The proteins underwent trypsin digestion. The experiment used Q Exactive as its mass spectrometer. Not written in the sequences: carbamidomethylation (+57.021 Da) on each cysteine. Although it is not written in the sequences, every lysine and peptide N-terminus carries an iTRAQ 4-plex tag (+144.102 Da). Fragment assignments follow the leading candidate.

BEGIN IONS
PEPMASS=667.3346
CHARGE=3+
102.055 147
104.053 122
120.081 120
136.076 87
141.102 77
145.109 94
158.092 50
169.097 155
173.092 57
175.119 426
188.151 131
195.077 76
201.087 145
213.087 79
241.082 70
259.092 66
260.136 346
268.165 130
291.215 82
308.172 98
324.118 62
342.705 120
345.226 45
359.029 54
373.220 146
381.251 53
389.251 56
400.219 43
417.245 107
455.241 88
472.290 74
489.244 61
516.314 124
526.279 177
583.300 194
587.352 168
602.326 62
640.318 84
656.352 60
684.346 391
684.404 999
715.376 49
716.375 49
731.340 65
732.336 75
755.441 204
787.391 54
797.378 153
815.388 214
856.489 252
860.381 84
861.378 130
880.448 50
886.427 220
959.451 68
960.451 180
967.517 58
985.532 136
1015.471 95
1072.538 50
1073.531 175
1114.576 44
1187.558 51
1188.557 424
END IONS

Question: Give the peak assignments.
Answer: 102.055 imm(E) | 104.053 imm(M) | 120.081 imm(F) | 136.076 imm(Y) | 141.102 internal-AP-CO | 145.109 cleaved tag | 158.092 y1-NH3 | 169.097 internal-AP | 173.092 internal-TA | 175.119 y1 | 201.087 internal-AE | 241.082 internal-EE-H2O | 259.092 internal-EE | 268.165 internal-PAV | 308.172 b1 | 342.705 y6++ | 381.251 internal-PAVL | 400.219 y3-NH3 | 417.245 y3 | 455.241 b2 | 516.314 y4 | 526.279 b3 | 583.300 b4 | 587.352 y5 | 656.352 a5 | 684.346 b5 | 684.404 y6 | 755.441 y7 | 787.391 a6 | 797.378 b6-H2O | 815.388 b6 | 856.489 y8 | 886.427 b7 | 967.517 y9-H2O | 985.532 y9 | 1015.471 b8 | 1114.576 y10

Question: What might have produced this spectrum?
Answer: YFAGTMAEETAPAVLER (99%)

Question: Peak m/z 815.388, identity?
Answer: At m/z 815.388: b6, corresponding to the first 6 residues (YFAGTM), charge 1+.

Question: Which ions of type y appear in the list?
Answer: y1, y3, y4, y5, y6, y7, y8, y9 and y10.

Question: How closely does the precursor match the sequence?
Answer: Expected m/z 667.3354; deviation -1.1 ppm.